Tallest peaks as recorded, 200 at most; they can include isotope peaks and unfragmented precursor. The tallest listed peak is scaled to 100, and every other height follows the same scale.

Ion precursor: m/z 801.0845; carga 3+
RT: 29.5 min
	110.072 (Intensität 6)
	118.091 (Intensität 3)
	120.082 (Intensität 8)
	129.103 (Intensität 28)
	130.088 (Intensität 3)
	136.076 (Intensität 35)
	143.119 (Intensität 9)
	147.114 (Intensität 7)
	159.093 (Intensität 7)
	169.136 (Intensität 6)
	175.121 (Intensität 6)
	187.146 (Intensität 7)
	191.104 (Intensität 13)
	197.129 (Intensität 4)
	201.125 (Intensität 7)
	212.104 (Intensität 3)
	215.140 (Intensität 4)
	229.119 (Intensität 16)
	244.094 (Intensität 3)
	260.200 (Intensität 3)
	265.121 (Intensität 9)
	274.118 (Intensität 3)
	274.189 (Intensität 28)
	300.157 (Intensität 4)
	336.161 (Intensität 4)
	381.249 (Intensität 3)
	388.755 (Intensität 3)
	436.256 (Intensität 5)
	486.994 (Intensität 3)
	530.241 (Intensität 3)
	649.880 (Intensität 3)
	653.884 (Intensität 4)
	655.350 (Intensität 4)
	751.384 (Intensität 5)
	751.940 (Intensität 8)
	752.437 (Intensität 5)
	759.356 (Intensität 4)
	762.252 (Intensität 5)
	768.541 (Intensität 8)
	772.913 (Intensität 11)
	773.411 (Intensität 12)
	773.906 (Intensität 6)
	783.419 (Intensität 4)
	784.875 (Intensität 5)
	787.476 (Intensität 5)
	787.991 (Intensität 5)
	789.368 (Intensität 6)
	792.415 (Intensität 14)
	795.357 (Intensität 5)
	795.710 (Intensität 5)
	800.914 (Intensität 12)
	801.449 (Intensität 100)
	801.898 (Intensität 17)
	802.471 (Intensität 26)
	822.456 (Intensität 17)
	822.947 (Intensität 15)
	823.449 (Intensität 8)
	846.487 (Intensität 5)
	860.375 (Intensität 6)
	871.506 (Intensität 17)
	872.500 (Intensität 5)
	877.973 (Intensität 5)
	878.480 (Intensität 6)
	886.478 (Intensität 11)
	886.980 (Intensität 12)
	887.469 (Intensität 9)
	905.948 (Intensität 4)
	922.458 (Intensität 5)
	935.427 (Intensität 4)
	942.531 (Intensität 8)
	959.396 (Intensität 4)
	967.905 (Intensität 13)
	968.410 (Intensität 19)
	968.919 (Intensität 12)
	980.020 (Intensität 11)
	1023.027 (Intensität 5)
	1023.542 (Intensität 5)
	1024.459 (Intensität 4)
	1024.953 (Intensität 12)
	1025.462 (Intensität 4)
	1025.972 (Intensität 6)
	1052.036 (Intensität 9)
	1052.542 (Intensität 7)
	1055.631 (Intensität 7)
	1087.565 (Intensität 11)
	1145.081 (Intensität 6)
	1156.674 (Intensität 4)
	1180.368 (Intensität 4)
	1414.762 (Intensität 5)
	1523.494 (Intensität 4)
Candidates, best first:
  IDAGSWQVMDAATLAPKEKDVR: near certain
Precursor error: +8.7 ppm
Bonds covered: 12 of 21
Protein: Glutamine--fructose-6-phosphate aminotransferase [isomerizing] (glmS, A0A4P6HLN2)
Assigned peaks:
mz,ion
175.121,y1
274.189,y2
871.506,y7
436.256,y7++
1055.631,y9
1156.674,y10
649.880,y12++
772.913,y14++
822.456,y15++
886.478,y16++
1023.027,y18++
229.119,b2
300.157,b3
877.973,y16-NH3++
201.125,a2
244.094,int(DAG)
159.093,imm. W
773.411,y14++ iso1
773.906,y14++ iso2
878.480,y16-NH3++ iso1
886.980,y16++ iso1

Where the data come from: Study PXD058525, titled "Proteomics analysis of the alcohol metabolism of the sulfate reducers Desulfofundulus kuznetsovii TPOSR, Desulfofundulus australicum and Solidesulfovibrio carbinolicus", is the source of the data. Label-free proteomics of sulfate-reducing bacteria grown on different alcohols as electron donors, with lactate as a non-alcohol control, to identify the alcohol dehydrogenases and aldehyde oxidoreductases used. Desulfofundulus kuznetsovii TPOSR was grown on methanol, ethanol, propanediols, butanol, pentanol and heptanol, with and without cobalt and vitamin B12. Desulfofundulus australicum and Solidesulfovibrio carbinolicus were grown on methanol, ethanol and lactate, in biological triplicates. Sample details: material: cells; genotype: wild type; treatment: electron donor: methanol; dose: 20 mM; medium: sulfate basal medium with cobalt and vitamin B12; time: mid-exponential phase. Digestion enzyme: trypsin. Recorded with HCD fragmentation (instrument: Orbitrap Exploris 480).